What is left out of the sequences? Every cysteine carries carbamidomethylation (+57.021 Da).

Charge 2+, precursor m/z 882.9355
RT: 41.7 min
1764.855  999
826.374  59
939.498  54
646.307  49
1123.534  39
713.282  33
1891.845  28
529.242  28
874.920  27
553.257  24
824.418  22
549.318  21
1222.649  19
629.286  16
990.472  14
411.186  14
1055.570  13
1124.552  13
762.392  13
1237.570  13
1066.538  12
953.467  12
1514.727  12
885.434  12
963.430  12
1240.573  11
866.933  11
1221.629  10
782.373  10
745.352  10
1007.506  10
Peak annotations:
411.186: b3
553.257: b5
713.282: b6
824.418: y7-H2O
826.374: b7
939.498: y8
1237.570: b11
1514.727: y13
1764.855: prec
Candidate peptides: {"HICAACIPSNISFFK": "90%"}
Chemical formula: C79H121N21O21S2 | Theoretical neutral mass: 1763.8487 Da | Mass error: +4.4 ppm | Share of listed intensity explained: 76% | Backbone bonds with an ion: 6 of 14 | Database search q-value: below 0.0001 | Neutral mass: 1763.856 Da

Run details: The sample was taken from Flavobacterium johnsoniae. Enzyme: trypsin. The measurements were made on timsTOF Pro.